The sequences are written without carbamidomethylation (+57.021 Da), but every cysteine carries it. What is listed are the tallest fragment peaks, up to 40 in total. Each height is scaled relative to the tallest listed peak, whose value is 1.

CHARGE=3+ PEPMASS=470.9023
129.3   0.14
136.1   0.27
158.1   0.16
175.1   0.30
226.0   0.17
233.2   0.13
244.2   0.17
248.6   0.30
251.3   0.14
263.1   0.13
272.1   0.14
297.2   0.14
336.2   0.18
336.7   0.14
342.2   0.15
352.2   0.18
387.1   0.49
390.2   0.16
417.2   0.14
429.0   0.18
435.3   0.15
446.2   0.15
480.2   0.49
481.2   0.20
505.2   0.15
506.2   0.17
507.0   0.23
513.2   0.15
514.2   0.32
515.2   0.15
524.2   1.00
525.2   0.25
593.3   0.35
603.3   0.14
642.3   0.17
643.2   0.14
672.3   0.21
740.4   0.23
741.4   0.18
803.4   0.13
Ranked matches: {"RDDHFFITGFR": "99%"}
Mods: none | Elemental formula: C65H91N19O17 | Precursor error: +0.7 ppm | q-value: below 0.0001 | Species: Trichodesmium erythraeum
Peak identities: b4 524.2 | y4 480.2 | b3 387.1 | y5 593.3 | y1 175.1 | b4 13C 525.2 | y6 740.4 | y4 13C 481.2 | b5++ 336.2 | a2 244.2 | b4-H2O 506.2 | y1-NH3 158.1 | y8++ 513.2 | y5++ 297.2 | b2 272.1

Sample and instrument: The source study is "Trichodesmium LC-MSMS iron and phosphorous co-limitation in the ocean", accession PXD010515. The sample material stems from Trichodesmium erythraeum IMS101. Conditions of this sample: strain: IMS101. Digest: trypsin. The instrument used was Orbitrap Fusion. Low-resolution MS/MS; allow 0.5 m/z on fragment masses.